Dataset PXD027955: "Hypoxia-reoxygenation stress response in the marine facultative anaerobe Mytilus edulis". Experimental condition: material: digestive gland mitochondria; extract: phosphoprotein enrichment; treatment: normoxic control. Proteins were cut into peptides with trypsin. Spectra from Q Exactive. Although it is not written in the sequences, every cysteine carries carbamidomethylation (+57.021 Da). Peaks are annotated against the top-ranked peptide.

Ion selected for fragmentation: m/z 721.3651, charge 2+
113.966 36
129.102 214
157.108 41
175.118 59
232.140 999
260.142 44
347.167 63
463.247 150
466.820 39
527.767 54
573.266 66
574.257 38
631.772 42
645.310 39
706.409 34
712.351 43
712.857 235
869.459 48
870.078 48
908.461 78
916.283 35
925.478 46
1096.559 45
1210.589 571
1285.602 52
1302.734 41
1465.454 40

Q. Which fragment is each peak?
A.
y1-H2O 157.108
y1 175.118
y2 232.140
b2 260.142
y3 347.167
y8²⁺ 463.247
y9²⁺ 527.767
y5 573.266
prec-H2O²⁺ 712.351
prec-NH3²⁺ 712.857
b7 869.459
y8-NH3 908.461
y8 925.478
b10 1210.589

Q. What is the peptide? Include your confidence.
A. MKQEPVRPEDGR (confident, 99%)

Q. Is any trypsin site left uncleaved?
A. 1, C-terminal to K2.

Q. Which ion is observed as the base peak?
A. mz=232.140; ion=y2; description=the last 2 residues (GR), charge 1+

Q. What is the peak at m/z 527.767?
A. m/z 527.767 is assigned as y9²⁺, that is, the last 9 residues (EPVRPEDGR), charge 2+.